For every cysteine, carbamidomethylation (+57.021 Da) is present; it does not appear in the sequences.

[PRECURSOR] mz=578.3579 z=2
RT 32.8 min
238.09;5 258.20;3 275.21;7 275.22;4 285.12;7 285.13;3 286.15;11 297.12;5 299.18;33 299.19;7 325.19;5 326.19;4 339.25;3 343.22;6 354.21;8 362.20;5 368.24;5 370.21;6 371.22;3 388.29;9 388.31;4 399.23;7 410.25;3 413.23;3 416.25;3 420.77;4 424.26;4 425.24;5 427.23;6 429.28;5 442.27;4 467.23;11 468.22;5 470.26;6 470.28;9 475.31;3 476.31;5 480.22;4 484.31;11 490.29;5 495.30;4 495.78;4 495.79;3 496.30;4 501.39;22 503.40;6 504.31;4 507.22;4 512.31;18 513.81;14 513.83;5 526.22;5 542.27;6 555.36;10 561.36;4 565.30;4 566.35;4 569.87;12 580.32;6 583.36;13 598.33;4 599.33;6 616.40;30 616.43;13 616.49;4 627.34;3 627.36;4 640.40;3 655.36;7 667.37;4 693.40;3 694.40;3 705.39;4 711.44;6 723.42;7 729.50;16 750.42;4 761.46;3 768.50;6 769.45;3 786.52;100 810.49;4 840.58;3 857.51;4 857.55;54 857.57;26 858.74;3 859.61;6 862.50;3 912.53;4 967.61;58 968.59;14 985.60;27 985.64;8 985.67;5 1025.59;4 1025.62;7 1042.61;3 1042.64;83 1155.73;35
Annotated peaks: 275.21 (y2 +KK) | 388.29 (y3 +L) | 501.39 (y4 +L) | 616.40 (y5 +D) | 729.50 (y6 +I) | 786.52 (y7 +G) | 857.55 (y8 +A) | 429.28 (y8(2+)) | 985.60 (y9 +Q) | 1042.64 (y10 +G) | 299.18 (b3 +LGQ) | 370.21 (b4 +A) | 427.23 (b5 +G) | 768.50 (y7-H2O) | 420.77 (y8-NH3(2+)) | 967.61 (y9-H2O) | 968.59 (y9-NH3) | 484.31 (y9-H2O(2+)) | 1025.59 (y10-NH3) | 750.42 (b8-H2O) | 496.30 (b10-H2O(2+)) | 399.23 (internal-GIDL)
Rank 1: LGQAGIDLLKK, near certain, 99%
Calculated monoisotopic mass: 1154.7023 Da
Share of listed intensity explained: 52%
Neutral mass: 1154.701 Da
Stretches of unproven order: none

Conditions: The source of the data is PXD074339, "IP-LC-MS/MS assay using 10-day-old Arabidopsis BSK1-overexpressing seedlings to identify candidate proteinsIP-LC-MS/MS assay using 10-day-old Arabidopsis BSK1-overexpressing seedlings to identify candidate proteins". The analysed material came from Arabidopsis thaliana. Recorded for this sample: material: seedlings; time: 10 days; extract: anti-GFP immunoprecipitation. Peptides were produced with trypsin as the protease. Fragmentation: CID; instrument: timsTOF Pro.